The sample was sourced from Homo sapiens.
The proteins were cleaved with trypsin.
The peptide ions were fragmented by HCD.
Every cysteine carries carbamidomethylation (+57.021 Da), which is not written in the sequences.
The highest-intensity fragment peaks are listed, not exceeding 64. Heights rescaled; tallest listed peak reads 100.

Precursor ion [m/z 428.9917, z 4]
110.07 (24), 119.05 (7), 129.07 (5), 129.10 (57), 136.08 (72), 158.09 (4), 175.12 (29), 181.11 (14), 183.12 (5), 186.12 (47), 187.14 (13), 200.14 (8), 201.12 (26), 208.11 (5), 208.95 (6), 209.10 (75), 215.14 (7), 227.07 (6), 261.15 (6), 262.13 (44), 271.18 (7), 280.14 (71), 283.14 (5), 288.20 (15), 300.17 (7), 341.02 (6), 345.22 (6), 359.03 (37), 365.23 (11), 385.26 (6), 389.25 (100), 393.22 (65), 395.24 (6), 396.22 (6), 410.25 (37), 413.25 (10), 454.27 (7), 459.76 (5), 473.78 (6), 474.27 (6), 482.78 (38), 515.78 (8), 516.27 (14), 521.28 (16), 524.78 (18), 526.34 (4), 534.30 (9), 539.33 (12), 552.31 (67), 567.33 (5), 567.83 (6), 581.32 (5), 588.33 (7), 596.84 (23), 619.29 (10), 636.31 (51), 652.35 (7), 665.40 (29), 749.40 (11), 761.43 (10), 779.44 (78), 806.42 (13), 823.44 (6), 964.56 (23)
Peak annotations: 389.25 [y3]; 779.44 [y6]; 209.10 [b2]; 136.08 [imm. Y]; 280.14 [b3]; 552.31 [y4]; 393.22 [b4]; 636.31 [b6]; 186.12 [y3-H2O^2]; 262.13 [b3-H2O]; 482.78 [y8^2]; 665.40 [y5]; 175.12 [y1]; 110.07 [imm. H]; 596.84 [y10^2]; 964.56 [y8]; 524.78 [b10^2]; 521.28 [b5]; 288.20 [y2]; 516.27 [b10-NH3^2]; 181.11 [a2]; 187.14 [int. TI-CO]; 806.42 [b8]; 539.33 [y9^2]; 365.23 [a4]; 749.40 [b7]; 619.29 [b6-NH3]; 413.25 [int. IGKN]; 761.43 [y6-H2O]; 534.30 [y4-H2O]; 515.78 [b10-H2O^2]; 454.27 [y7^2]; 652.35 [y11-NH3^2]; 300.17 [int. GKN]; 588.33 [y10-NH3^2]; 215.14 [int. TI]; 271.18 [y2-NH3]; 474.27 [y8-NH3^2]; 261.15 [b5^2]; 473.78 [y8-H2O^2]; 581.32 [b11^2]; 158.09 [y1-NH3]
Plausible peptides:
  HAALQDIGKNIYTIR (0.99)
Calculated mass: 1711.9370 Da
Error: +0.4 ppm
Matched intensity: 81%
Protein's organism: Homo sapiens
Precursor neutral mass: 1711.938 Da